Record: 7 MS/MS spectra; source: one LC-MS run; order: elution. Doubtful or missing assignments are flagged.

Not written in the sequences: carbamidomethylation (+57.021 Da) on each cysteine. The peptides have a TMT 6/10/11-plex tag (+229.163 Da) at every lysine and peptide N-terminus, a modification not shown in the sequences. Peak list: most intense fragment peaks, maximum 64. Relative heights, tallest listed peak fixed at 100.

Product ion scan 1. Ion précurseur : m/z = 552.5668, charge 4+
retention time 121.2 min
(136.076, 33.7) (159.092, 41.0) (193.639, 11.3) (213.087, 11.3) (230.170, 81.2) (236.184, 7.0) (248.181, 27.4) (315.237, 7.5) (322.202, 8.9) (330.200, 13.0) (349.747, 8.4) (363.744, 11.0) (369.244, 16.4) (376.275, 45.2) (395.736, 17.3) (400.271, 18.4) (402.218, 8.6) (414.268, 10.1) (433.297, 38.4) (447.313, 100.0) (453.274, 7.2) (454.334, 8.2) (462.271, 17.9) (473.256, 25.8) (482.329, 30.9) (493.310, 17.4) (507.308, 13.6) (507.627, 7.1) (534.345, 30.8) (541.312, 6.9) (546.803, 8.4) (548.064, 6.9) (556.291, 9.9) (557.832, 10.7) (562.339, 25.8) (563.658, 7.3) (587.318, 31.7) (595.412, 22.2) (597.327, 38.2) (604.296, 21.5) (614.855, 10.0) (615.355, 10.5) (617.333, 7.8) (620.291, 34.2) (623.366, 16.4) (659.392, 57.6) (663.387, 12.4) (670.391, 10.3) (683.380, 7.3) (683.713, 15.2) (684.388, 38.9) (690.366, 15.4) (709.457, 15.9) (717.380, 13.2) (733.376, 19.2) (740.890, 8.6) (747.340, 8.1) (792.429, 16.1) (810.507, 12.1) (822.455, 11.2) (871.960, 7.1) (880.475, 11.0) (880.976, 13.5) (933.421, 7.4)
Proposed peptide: RLLNTWTNRYPDAK via the M+1 peak (secure)
Monoisotopic mass: 2205.2424 Da | Matched intensity: 62% | Cleavages seen: 11 of 13
Peak labels: 447.313 -> y2; 230.170 -> intact tag; 659.392 -> y4; 376.275 -> y1; 159.092 -> immonium W; 684.388 -> b9-17^2; 597.327 -> y8^2; 136.076 -> immonium Y; 587.318 -> b12^3; 482.329 -> b2-17; 562.339 -> y3; 595.412 -> b3-17; 462.271 -> b9^3; 709.457 -> b4-17; 690.366 -> y9^2; 507.308 -> b6^2; 880.976 -> b12^2 M+1; 330.200 -> y4^2; 810.507 -> b5-17; 213.087 -> int(PD); 193.639 -> b1^2; 822.455 -> y5; 363.744 -> b4^2; 880.475 -> b12^2; 557.832 -> b7^2; 615.355 -> b8^2 M+1; 414.268 -> b5^2; 614.855 -> b8^2; 740.890 -> y10^2; 546.803 -> y7^2; 871.960 -> b12-17^2; 548.064 -> prec-17^4

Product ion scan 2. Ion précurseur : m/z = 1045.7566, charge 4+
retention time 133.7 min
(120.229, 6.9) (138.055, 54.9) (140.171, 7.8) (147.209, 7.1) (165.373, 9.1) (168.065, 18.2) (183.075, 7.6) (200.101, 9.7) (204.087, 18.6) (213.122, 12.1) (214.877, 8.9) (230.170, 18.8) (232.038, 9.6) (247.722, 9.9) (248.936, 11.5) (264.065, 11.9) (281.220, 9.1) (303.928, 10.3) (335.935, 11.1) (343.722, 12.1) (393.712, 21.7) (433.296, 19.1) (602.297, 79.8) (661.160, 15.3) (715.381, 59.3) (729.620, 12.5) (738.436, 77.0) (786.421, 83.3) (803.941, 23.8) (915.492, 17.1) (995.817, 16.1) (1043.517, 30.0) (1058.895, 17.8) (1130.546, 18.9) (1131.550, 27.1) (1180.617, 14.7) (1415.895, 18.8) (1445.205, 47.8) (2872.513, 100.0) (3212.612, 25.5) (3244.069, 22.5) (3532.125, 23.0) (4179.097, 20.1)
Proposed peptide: DQELAQESPP[+15.9949]GMAGVENEDEAELNLREQDGFTGK via the M+2 peak (uncertain); DQELAQESPPGM[+15.9949]AGVENEDEAELNLREQDGFTGK via the M+2 peak (outside chance)
Too few site-determining ions to place the modification firmly.
Peak labels for the first candidate: 786.421 -> b5; 602.297 -> b3; 738.436 -> y5; 715.381 -> b4; 1043.517 -> b7; 1131.550 -> b8 M+1; 803.941 -> y12^2; 433.296 -> y2; 1130.546 -> b8; 230.170 -> intact tag

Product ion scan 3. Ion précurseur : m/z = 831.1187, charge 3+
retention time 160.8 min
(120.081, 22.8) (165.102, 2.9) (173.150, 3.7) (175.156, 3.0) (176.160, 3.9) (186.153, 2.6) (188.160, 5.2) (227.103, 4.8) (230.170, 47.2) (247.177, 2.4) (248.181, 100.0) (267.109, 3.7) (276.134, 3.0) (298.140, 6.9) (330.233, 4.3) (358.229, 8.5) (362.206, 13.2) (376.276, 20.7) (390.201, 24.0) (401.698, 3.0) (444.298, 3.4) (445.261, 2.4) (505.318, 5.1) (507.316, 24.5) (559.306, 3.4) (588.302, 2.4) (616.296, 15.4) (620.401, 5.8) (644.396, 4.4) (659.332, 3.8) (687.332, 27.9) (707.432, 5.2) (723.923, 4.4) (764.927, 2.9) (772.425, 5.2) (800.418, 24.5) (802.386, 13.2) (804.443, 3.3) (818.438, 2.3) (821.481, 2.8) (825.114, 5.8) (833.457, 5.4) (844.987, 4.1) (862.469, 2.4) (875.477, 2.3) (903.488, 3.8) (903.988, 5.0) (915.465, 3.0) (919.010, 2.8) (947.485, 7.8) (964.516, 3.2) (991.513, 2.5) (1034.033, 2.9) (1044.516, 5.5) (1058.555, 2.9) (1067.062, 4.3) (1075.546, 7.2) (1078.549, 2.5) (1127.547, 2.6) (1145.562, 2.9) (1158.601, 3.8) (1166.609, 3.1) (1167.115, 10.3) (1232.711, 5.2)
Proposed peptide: QSNQDLETLSEELIREK via the M+1 peak (secure)
Monoisotopic mass: 2489.3379 Da | Matched intensity: 28% | Cleavages seen: 11 of 16
Peak labels: 230.170 -> intact tag; 376.276 -> y1; 802.386 -> b5; 358.229 -> b1; 825.114 -> prec-17^3; 1044.516 -> b7; 1232.711 -> y8; 505.318 -> y2; 644.396 -> y3-17; 723.923 -> y10^2; 1067.062 -> y16^2; 330.233 -> a1; 844.987 -> y12^2; 559.306 -> b3; 444.298 -> y5^2; 915.465 -> b6; 1145.562 -> b8; 1058.555 -> y16-17^2; 1127.547 -> b8-18; 445.261 -> b2

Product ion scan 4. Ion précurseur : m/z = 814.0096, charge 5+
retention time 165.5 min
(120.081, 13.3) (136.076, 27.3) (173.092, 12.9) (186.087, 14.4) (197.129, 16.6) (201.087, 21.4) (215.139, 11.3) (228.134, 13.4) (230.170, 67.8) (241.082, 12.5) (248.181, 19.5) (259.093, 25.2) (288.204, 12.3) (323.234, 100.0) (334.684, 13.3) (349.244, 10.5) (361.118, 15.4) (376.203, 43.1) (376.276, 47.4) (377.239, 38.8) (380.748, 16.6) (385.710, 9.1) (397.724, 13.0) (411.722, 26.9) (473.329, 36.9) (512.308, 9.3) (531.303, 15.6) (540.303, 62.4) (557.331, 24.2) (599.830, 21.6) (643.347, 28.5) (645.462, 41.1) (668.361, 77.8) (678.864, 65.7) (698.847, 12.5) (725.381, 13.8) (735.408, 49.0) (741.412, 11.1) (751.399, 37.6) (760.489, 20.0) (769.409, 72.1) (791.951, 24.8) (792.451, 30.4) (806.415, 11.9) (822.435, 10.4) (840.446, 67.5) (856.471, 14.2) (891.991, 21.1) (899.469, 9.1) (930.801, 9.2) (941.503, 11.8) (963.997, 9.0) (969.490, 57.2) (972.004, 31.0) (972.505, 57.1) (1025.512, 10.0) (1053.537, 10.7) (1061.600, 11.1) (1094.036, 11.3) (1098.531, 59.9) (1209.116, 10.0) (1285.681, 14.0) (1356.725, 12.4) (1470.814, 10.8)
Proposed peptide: FYQTAEELNASTLM[+15.9949]NYCAEIIASHWDDLRK via the M+2 peak (probable)
Monoisotopic mass: 4062.9861 Da | Matched intensity: 81% | Cleavages seen: 20 of 29
Peak labels: 323.234 -> y3^2; 668.361 -> b3; 769.409 -> b4; 230.170 -> intact tag; 840.446 -> b5; 678.864 -> y9^2; 540.303 -> b2; 1098.531 -> b7; 969.490 -> b6; 972.505 -> y14^2 M+1; 735.408 -> y10^2; 376.276 -> y1; 645.462 -> y3; 377.239 -> b1; 751.399 -> b4-18; 972.004 -> y14^2; 792.451 -> y11^2 M+1; 643.347 -> y8^2; 136.076 -> immonium Y; 259.093 -> int(EE); 791.951 -> y11^2; 599.830 -> y7^2; 201.087 -> int(AE); 891.991 -> y13^2; 760.489 -> y4; 197.129 -> int(TL-18); 380.748 -> y4^2; 531.303 -> y6^2; 361.118 -> int(CAE); 186.087 -> int(NA); 856.471 -> y12^2; 1285.681 -> y8; 228.134 -> int(LN); 120.081 -> immonium F; 173.092 -> int(TA); 241.082 -> int(EE-18); 1356.725 -> y9; 215.139 -> int(TL); 1061.600 -> y6; 741.412 -> a4; 1053.537 -> y15^2; 349.244 -> a1; 822.435 -> b5-18; 512.308 -> a2

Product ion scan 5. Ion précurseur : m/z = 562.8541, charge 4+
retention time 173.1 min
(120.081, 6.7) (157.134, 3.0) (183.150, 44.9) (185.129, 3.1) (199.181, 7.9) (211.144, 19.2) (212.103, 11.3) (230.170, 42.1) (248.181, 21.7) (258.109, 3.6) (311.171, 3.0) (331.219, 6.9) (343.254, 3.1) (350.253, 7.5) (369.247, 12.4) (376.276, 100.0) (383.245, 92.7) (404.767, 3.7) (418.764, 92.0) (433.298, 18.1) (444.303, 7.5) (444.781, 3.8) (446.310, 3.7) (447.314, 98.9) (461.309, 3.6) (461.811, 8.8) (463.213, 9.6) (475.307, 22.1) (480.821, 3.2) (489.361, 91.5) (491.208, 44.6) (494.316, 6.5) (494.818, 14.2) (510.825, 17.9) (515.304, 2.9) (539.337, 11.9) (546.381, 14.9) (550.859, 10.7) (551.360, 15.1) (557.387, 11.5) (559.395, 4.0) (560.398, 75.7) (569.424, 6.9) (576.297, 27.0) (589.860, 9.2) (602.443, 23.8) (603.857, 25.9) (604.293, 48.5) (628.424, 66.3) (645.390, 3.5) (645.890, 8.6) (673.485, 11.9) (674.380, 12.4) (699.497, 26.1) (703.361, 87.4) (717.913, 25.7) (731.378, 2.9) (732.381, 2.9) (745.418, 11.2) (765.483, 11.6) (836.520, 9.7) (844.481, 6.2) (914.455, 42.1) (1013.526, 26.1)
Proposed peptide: TLLAHAIAGELDLPILK via the M+2 peak (secure)
Monoisotopic mass: 2245.3815 Da | Matched intensity: 52% | Cleavages seen: 15 of 16
Peak labels: 376.276 -> y1; 383.245 -> b5^2; 418.764 -> b6^2; 489.361 -> y2; 628.424 -> b4; 183.150 -> int(LP-28); 230.170 -> intact tag; 699.497 -> y4; 603.857 -> b10^2; 717.913 -> b12^2; 602.443 -> y3; 475.307 -> b7^2; 211.144 -> int(LP); 510.825 -> b8^2; 539.337 -> b9^2; 765.483 -> b5; 557.387 -> b3; 836.520 -> b6; 444.303 -> b2; 350.253 -> y4^2; 331.219 -> b1; 258.109 -> int(AGE); 185.129 -> int(LA); 157.134 -> int(LA-28)

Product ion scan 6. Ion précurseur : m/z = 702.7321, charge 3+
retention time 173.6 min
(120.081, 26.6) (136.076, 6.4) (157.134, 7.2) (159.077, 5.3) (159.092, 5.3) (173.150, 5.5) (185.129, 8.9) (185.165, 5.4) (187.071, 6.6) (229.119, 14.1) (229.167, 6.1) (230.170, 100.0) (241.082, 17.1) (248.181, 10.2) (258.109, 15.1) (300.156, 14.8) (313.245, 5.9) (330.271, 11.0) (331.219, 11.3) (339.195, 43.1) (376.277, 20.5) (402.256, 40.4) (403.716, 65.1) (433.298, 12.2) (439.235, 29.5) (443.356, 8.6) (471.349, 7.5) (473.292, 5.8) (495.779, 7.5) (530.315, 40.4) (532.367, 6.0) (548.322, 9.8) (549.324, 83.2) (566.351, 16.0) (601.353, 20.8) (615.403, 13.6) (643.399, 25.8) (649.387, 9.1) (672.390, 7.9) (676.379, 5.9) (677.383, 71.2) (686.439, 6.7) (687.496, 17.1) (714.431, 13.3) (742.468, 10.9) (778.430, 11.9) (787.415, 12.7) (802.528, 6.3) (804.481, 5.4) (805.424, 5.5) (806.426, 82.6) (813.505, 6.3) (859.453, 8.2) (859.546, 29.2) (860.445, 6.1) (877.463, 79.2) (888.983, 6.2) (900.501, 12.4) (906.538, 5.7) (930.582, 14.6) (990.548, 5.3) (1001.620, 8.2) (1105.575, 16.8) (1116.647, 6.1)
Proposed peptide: TAFQEALDAAGDKLVV (secure)
Monoisotopic mass: 2105.1774 Da | Precursor mass error: -1.4 ppm | Matched intensity: 67% | Cleavages seen: 13 of 15
Peak labels: 230.170 -> intact tag; 549.324 -> b3; 806.426 -> b5; 877.463 -> b6; 677.383 -> b4; 402.256 -> b2; 530.315 -> int(GDK); 859.546 -> y6; 120.081 -> immonium F; 643.399 -> int(GDKL); 601.353 -> int(AGDK); 687.496 -> y4; 1105.575 -> b8; 258.109 -> int(QE); 300.156 -> int(ALD); 930.582 -> y7; 229.119 -> int(LD); 778.430 -> a5; 331.219 -> b1; 649.387 -> a4; 185.129 -> int(AL); 443.356 -> int(KL-28); 1001.620 -> y8; 859.453 -> b6-18; 471.349 -> int(KL); 157.134 -> int(AL-28); 187.071 -> int(DA); 802.528 -> y5; 888.983 -> b13^2; 1116.647 -> y9; 473.292 -> int(DK); 159.077 -> int(DA-28); 990.548 -> b7

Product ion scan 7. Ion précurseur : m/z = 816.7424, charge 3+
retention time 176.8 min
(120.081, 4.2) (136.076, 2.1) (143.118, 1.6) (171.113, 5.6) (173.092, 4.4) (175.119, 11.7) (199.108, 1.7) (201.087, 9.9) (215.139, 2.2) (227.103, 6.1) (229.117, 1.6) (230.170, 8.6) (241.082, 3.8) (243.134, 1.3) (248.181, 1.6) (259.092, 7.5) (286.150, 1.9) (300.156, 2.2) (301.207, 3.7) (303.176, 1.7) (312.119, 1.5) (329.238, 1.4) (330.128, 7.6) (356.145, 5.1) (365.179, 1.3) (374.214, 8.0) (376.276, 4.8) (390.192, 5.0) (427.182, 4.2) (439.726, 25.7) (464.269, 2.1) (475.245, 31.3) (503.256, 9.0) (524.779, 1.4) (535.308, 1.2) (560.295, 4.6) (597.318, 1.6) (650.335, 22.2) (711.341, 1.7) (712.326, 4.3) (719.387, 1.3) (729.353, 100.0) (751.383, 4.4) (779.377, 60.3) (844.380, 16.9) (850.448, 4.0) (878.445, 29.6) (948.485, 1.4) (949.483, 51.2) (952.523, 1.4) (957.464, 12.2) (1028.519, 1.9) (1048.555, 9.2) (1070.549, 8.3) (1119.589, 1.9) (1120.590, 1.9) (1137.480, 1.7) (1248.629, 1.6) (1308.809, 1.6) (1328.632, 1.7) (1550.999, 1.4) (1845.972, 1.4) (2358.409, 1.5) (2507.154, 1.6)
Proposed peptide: AYADEVAVAEELLDPEEAQR via the M+1 peak (secure)
Monoisotopic mass: 2446.2067 Da | Matched intensity: 82% | Cleavages seen: 18 of 19
Peak labels: 729.353 -> y6; 779.377 -> b5; 949.483 -> b7; 878.445 -> b6; 650.335 -> b4; 844.380 -> y7; 957.464 -> y8; 175.119 -> y1; 201.087 -> int(AE); 1048.555 -> b8; 503.256 -> y4; 230.170 -> intact tag; 1070.549 -> y9; 374.214 -> y3; 330.128 -> int(AEE); 259.092 -> int(EE); 227.103 -> int(PE); 171.113 -> int(VA); 356.145 -> int(PEE); 173.092 -> int(AE-28); 751.383 -> a5; 712.326 -> y6-17; 427.182 -> int(PEEA); 850.448 -> a6; 241.082 -> int(EE-18); 301.207 -> b1; 300.156 -> int(EVA); 215.139 -> int(EL-28); 136.076 -> immonium Y; 464.269 -> b2; 286.150 -> y2-17; 1120.590 -> b9 M+1; 1119.589 -> b9; 1328.632 -> y11; 711.341 -> y6-18; 303.176 -> y2; 199.108 -> int(PE-28); 143.118 -> int(VA-28); 229.117 -> int(EV); 1248.629 -> b10; 312.119 -> int(AEE-18); 365.179 -> y6^2; 243.134 -> int(EL); 535.308 -> b3

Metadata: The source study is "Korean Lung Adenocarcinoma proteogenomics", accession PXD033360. organism=Homo sapiens. The enzyme used for digestion was trypsin. The peptide ions were fragmented by HCD; the mass spectrometer was Q Exactive.